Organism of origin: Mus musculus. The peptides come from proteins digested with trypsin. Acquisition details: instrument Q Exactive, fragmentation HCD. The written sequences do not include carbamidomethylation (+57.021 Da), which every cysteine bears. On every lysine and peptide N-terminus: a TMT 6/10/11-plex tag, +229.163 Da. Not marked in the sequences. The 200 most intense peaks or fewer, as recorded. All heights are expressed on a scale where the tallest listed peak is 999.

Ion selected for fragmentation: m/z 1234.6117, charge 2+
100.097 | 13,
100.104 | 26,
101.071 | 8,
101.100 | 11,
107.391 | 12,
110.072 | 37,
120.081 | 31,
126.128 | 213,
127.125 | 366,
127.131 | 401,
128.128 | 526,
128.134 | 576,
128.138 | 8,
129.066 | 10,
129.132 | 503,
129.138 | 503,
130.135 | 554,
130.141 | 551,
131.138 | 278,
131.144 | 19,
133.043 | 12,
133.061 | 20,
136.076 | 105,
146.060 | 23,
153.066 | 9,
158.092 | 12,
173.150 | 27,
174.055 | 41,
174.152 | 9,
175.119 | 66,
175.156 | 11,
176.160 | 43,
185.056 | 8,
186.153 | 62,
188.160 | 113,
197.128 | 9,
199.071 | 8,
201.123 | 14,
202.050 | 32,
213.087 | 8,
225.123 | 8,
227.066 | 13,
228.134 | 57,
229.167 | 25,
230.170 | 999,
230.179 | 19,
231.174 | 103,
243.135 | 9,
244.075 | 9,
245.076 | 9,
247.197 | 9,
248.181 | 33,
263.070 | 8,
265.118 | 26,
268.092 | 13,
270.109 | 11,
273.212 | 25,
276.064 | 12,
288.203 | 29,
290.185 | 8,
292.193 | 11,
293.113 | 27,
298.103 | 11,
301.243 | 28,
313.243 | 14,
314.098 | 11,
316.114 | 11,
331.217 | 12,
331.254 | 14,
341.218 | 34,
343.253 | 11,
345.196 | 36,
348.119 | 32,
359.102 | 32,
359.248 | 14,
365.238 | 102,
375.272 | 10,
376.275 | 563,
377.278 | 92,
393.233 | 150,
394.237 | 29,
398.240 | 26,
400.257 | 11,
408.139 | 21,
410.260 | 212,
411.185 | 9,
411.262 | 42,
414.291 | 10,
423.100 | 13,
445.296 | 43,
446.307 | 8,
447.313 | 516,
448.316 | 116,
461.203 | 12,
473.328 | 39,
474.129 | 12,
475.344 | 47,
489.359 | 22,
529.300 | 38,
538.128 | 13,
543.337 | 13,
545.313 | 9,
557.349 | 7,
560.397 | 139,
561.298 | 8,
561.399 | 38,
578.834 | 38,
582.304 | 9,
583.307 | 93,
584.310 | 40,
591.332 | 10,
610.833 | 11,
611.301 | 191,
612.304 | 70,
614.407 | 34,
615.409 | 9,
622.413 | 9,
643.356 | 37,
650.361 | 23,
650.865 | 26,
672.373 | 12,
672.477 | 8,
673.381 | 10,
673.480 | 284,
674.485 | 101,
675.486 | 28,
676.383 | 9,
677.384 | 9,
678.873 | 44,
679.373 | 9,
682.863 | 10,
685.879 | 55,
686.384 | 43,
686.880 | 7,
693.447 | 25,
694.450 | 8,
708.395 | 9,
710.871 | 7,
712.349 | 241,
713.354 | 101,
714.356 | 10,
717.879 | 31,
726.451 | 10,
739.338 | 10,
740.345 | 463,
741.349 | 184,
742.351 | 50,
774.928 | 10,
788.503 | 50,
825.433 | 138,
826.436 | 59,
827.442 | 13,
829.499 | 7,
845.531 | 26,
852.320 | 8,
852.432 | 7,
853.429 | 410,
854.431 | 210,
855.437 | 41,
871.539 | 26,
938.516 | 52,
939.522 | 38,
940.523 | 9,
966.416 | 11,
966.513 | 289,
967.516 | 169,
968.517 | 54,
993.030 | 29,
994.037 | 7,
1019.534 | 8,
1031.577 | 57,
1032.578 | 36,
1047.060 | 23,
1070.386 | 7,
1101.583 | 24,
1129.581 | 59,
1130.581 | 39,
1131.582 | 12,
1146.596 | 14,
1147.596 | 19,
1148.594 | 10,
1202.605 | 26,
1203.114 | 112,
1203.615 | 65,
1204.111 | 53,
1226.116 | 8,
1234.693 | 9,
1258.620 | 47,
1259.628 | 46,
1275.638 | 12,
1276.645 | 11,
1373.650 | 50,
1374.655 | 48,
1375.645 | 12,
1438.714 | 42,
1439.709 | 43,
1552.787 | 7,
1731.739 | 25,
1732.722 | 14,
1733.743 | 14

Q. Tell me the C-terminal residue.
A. Residue: lysine (K).

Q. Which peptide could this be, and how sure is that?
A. YW[Dioxidation]ELIYEDCM[Oxidation]DLIAK
Assignment confidence: 90%
Lower-ranked matches: nothing close

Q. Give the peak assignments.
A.
m/z 376.275: y1+
m/z 447.313: y2+
m/z 560.397: y3+
m/z 673.480: y4+
m/z 788.503: y5+
m/z 393.233: b1+
m/z 611.301: b2+
m/z 740.345: b3+
m/z 853.429: b4+
m/z 966.513: b5+
m/z 1129.581: b6+
m/z 1258.620: b7+
m/z 1373.650: b8+
m/z 359.248: y1-NH3+
m/z 871.539: y6-CH4SO+
m/z 1031.577: y7-CH4SO+
m/z 1146.596: y8-CH4SO+
m/z 1275.638: y9-CH4SO+
m/z 1438.714: y10-CH4SO+
m/z 1731.739: b11-CH4SO+
m/z 365.238: a1+
m/z 583.307: a2+
m/z 712.349: a3+
m/z 825.433: a4+
m/z 938.516: a5+
m/z 1101.583: a6+
m/z 1202.605: prec-CH4SO++
m/z 225.123: internal EL-H2O
m/z 227.066: internal ED-H2O
m/z 243.135: internal EL
m/z 245.076: internal ED
m/z 263.070: internal M[Oxidation]D
m/z 265.118: internal YE-CO
m/z 276.064: internal DC
m/z 293.113: internal YE
m/z 348.119: internal W[Dioxidation]E
m/z 408.139: internal YED
m/z 423.100: internal DCM[Oxidation]
m/z 461.203: internal W[Dioxidation]EL
m/z 538.128: internal DCM[Oxidation]D
m/z 133.043: imm C(cam)
m/z 136.076: imm Y
m/z 230.170: whole tag
m/z 126.128: reporter
m/z 127.125: reporter
m/z 127.131: reporter
m/z 128.128: reporter
m/z 128.134: reporter
m/z 128.138: reporter
m/z 129.132: reporter
m/z 129.138: reporter
m/z 130.135: reporter
m/z 130.141: reporter
m/z 131.138: reporter
m/z 131.144: reporter
m/z 231.174: whole tag iso1
m/z 377.278: y1+ iso1
m/z 394.237: b1+ iso1
m/z 448.316: y2+ iso1
m/z 561.399: y3+ iso1
m/z 584.310: a2+ iso1
m/z 612.304: b2+ iso1
m/z 674.485: y4+ iso1
m/z 675.486: y4+ iso2
m/z 713.354: a3+ iso1
m/z 714.356: a3+ iso2
m/z 741.349: b3+ iso1
m/z 742.351: b3+ iso2
m/z 826.436: a4+ iso1
m/z 827.442: a4+ iso2
m/z 854.431: b4+ iso1
m/z 855.437: b4+ iso2
m/z 939.522: a5+ iso1
m/z 940.523: a5+ iso2
m/z 967.516: b5+ iso1
m/z 968.517: b5+ iso2
m/z 1032.578: y7-CH4SO+ iso1
m/z 1130.581: b6+ iso1
m/z 1131.582: b6+ iso2
m/z 1147.596: y8-CH4SO+ iso1
m/z 1148.594: y8-CH4SO+ iso2
m/z 1259.628: b7+ iso1
m/z 1276.645: y9-CH4SO+ iso1
m/z 1374.655: b8+ iso1
m/z 1439.709: y10-CH4SO+ iso1

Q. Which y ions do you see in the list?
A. y1, y2, y3, y4 and y5.

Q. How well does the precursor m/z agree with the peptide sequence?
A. That is an error of +1.3 ppm, since the calculated m/z is 1234.6101.

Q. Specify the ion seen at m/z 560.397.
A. The peak at m/z 560.397 is assigned to y3+, which represents the last 3 residues (IAK), charge 1+.

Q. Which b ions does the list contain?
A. b1, b2, b3, b4, b5, b6, b7 and b8.